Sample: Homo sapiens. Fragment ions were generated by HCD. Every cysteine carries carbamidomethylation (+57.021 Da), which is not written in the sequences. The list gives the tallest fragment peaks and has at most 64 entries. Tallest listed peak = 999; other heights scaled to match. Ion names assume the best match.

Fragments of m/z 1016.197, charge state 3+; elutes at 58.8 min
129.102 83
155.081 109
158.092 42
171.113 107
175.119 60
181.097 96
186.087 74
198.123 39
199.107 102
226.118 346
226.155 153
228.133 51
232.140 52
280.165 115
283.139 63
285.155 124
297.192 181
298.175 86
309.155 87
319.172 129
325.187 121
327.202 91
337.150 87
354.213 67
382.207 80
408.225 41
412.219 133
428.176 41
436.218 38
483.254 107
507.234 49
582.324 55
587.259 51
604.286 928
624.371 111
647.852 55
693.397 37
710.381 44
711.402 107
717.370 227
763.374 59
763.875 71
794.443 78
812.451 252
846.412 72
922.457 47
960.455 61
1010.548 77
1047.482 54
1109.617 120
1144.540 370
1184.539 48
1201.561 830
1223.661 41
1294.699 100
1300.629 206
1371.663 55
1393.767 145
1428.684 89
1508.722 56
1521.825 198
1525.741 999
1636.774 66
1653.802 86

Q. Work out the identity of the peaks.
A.
y1+	175.12
y2+	232.14
y3+	319.17
y5+	507.23
y6+	604.29
y7+	717.37
y8+	846.41
y9+	960.46
y10+	1047.48
y11+	1144.54
y12+	1201.56
y13+	1300.63
y14+	1371.66
y15+	1428.68
y16+	1525.74
y16++	763.37
y17+	1653.80
b2+	199.11
b3+	327.20
b6+	624.37
b7+	711.40
b8+	812.45
b10+	1010.55
b11+	1109.62
b12+	1223.66
b13+	1294.70
b13++	647.85
b14+	1393.77
b15+	1521.83
y1-NH3+	158.09
y6-NH3+	587.26
y12-NH3+	1184.54
y16-NH3+	1508.72
y17-NH3+	1636.77
b2-H2O+	181.10
b7-H2O+	693.40
b8-H2O+	794.44
a2+	171.11
int(PG)	155.08
int(NA)	186.09
int(QP-CO)	198.12
int(QP)	226.12
int(PK)	226.16
int(VQ)	228.13
int(PTV-H2O)	280.17
int(QPG)	283.14
int(VNA)	285.16
int(PTV)	298.18
int(VQP)	325.19
int(VQPG)	382.21
int(PTVN)	412.22
int(PSNE)	428.18
int(PTVNA)	483.25
int(PTVNAV)	582.32
y16++ iso1	763.88

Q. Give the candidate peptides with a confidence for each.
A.
* TPKPTVSTPTVNAVQPGAVGPSNELPGMSGR (almost certain)

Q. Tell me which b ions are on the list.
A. b2, b3, b6, b7, b8, b10, b11, b12, b13, b14 and b15.

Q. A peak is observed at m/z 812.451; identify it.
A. m/z 812.451 is b8+: the first 8 residues (TPKPTVST), charge 1+.

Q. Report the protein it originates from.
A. Synaptopodin-2 (SYNPO2, Q9UMS6), residues 841 to 871.

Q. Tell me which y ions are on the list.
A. y1, y2, y3, y5, y6, y7, y8, y9, y10, y11, y12, y13, y14, y15, y16 and y17.